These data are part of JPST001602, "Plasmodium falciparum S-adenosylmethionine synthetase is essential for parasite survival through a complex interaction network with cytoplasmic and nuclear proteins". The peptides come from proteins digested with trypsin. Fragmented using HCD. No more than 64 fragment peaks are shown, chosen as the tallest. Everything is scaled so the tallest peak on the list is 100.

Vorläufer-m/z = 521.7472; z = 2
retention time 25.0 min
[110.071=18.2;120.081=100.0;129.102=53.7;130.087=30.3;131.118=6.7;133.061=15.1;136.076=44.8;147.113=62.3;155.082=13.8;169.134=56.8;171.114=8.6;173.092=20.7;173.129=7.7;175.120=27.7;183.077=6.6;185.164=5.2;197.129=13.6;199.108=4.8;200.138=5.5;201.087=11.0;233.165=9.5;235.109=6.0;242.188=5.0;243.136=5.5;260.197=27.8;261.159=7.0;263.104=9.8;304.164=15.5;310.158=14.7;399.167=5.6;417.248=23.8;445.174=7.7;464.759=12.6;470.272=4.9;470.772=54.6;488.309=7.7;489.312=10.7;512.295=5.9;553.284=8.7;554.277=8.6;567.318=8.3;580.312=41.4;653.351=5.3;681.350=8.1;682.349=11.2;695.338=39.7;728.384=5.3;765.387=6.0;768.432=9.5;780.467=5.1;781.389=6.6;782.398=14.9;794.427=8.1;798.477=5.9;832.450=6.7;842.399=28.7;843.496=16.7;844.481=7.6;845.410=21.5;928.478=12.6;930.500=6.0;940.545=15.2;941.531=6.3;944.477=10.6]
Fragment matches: 120.081 imm(F), 136.076 imm(Y), 173.092 a2, 175.120 y1, 183.077 b2-H2O, 201.087 b2, 304.164 y2, 417.248 y3, 445.174 b4-H2O, 580.312 y4, 695.338 y5, 842.399 y6
Proposed sequence: EAFDYIER
Estimated confidence: confident, 99%
Next best: none found
Formula: C47H67N11O16; Mass error: +3.0 ppm; Matched intensity: 34%; Bond coverage: 6 of 7; Residues the ladder does not order: E1-A2